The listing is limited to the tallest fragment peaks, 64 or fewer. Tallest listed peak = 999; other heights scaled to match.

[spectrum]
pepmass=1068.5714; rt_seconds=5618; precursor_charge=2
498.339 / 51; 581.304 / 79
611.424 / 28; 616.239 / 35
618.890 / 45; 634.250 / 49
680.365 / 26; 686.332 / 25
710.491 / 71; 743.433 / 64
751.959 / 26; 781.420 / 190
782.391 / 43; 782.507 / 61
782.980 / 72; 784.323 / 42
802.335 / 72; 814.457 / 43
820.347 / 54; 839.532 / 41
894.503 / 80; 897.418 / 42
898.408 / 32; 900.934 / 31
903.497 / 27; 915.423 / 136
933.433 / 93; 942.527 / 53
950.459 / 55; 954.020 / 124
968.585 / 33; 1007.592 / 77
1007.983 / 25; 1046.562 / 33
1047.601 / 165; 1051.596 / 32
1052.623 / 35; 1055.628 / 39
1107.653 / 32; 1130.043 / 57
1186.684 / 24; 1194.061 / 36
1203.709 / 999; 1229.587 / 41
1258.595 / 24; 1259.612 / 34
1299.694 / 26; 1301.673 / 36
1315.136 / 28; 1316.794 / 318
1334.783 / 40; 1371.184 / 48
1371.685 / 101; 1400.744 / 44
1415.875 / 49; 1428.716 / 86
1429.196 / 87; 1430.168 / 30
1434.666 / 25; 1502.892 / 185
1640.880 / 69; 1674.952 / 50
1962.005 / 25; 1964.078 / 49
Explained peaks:
581.304  y4
680.365  y5 +V
781.420  y6 +T
894.503  y7 +I
1007.592  y8 +L
1203.709  y10 +PV
1316.794  y11 +I
1502.892  y13 +SV
1674.952  y15 +GD
903.497  y16²⁺ +M
954.020  y17²⁺ +T
634.250  b6
820.347  b8 +SV
933.433  b9 +I
1186.684  y10-NH3
743.433  y13-NH3²⁺
616.239  b6-H2O
802.335  b8-H2O
915.423  b9-H2O
Possible sequences:
#1 TQTMGDSVIPVLITVYKDR [0.99]
Modifications: none; Explained intensity: 56%; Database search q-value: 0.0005

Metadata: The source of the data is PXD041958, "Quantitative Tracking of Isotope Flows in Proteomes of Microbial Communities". The sample: organism: acid mine drainage microbial community; material: biofilm; time: time point 0; setting: laboratory bioreactor, 40 °C, aerobic. The proteins underwent trypsin digestion. Instrument: LTQ Orbitrap Velos, CID.